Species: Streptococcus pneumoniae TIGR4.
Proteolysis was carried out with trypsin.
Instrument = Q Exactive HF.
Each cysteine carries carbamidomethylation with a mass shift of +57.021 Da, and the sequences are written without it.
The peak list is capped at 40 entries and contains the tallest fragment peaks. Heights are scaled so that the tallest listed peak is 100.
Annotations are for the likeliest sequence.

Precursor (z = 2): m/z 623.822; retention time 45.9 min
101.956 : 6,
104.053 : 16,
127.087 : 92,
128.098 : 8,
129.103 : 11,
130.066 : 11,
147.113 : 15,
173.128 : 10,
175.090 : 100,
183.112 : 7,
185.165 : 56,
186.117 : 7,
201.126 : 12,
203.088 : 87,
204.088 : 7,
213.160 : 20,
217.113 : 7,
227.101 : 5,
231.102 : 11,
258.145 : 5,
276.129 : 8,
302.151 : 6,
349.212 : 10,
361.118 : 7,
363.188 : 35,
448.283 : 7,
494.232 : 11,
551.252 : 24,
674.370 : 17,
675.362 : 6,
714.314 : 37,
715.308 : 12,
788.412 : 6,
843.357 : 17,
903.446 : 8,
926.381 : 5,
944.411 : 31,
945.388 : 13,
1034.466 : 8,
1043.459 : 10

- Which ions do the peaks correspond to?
  147.113 y1 +K
349.212 y3 +TT
448.283 y4 +V
674.370 y6 +PE
788.412 y7 +N
903.446 y8 +D
1034.466 y9 +M
213.160 b2 +LV
129.103 y1-H2O
185.165 a2
361.118 int(MDN)
104.053 Imm-M

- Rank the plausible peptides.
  {"LVMDNPEVTTK": "99%"}
Another precursor seems to contribute: AMVTEYGMSEK (2+), giving y3 363.188, y4 494.232, y5 551.252, y6 714.314, y7 843.357, y8 944.411